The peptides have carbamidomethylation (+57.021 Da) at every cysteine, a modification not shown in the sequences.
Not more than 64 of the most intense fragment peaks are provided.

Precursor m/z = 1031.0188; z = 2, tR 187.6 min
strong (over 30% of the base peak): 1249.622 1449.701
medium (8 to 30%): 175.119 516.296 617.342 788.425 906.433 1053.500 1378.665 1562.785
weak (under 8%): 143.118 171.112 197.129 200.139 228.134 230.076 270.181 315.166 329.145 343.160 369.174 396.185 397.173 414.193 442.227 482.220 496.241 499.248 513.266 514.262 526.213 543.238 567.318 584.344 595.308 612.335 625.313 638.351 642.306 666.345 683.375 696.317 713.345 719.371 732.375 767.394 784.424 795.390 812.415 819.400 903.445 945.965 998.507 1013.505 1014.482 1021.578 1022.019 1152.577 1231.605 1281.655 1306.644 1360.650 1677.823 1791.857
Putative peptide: GIVNN[+0.9840]LAEPVFSSDTPMIR 60%; else GIVN[+0.9840]NLAEPVFSSDTPMIR 40%
The peaks do not settle the modification site.
Peak identities, taking the likeliest candidate: 143.118 -> a2, 171.112 -> b2, 175.119 -> y1, 197.129 -> PV internal, 230.076 -> NN[+0.9840] internal, 270.181 -> b3, 329.145 -> VNN[+0.9840] internal, 343.160 -> NN[+0.9840]L internal, 442.227 -> IVNN[+0.9840] internal, 482.220 -> b5-NH3, 499.248 -> b5, 516.296 -> y4, 595.308 -> b6-NH3, 612.335 -> b6, 617.342 -> y5, 625.313 -> y11^2, 666.345 -> b7-NH3, 683.375 -> b7, 732.375 -> y6, 784.424 -> a8, 795.390 -> b8-NH3, 812.415 -> b8, 819.400 -> y7, 906.433 -> y8, 945.965 -> y17^2, 1022.019 -> p-H2O^2, 1053.500 -> y9, 1152.577 -> y10, 1231.605 -> y11-H2O, 1249.622 -> y11, 1360.650 -> y12-H2O, 1378.665 -> y12, 1449.701 -> y13, 1562.785 -> y14, 1677.823 -> y15, 1791.857 -> y16

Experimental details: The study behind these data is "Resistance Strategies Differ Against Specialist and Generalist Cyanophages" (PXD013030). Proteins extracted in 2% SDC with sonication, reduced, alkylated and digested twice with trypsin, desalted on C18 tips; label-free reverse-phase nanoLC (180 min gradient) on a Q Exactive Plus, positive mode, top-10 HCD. Sample conditions: organism: Synechococcus; treatment: uninfected. The digestion used trypsin. Fragment ions were generated by HCD.